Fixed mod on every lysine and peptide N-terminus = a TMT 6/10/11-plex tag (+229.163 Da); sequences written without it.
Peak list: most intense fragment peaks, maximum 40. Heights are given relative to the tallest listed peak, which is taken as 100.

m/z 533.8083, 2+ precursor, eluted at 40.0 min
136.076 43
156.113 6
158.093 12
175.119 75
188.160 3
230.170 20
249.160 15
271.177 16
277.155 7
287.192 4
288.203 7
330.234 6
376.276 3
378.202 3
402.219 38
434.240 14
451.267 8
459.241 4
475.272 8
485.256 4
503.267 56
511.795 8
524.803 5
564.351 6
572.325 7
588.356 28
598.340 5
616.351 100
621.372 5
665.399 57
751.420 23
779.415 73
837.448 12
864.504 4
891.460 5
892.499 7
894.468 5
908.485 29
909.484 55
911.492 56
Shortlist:
1) GDTIYIR - secure, 99%
Formula: C45[13C]4H80N11[15N]O14
Calculated mass: 1065.6021 Da
Precursor error: -0.1 ppm
Bond coverage: 6 of 6
Explained peaks: b(4) 616.351, y(1) 175.119, b(5) 779.415, y(5) 665.399, b(3) 503.267, imm Y 136.076, b(2) 402.219, a(4) 588.356, a(5) 751.420, cleaved tag 230.170, y(2)-NH3 271.177, int(IY-CO) 249.160, y(3)-NH3 434.240, y(1)-NH3 158.093, y(3) 451.267, a(3) 475.272, b(6) 892.499, int(IY) 277.155, y(2) 288.203, y(4) 564.351, b(4)-H2O 598.340, precursor-H2O++ 524.803, b(1) 287.192, b(3)-H2O 485.256, a(6) 864.504, int(TIY) 378.202

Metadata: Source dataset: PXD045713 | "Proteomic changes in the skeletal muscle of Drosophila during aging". The material is from Drosophila melanogaster. Experimental condition: run type: fraction series; strain: w1118; material: thorax (skeletal muscle), male; mixed conditions: age 1 week and 8 weeks; fraction: 13. Protease used: trypsin. The spectra come from Orbitrap Fusion, and fragmentation was by HCD.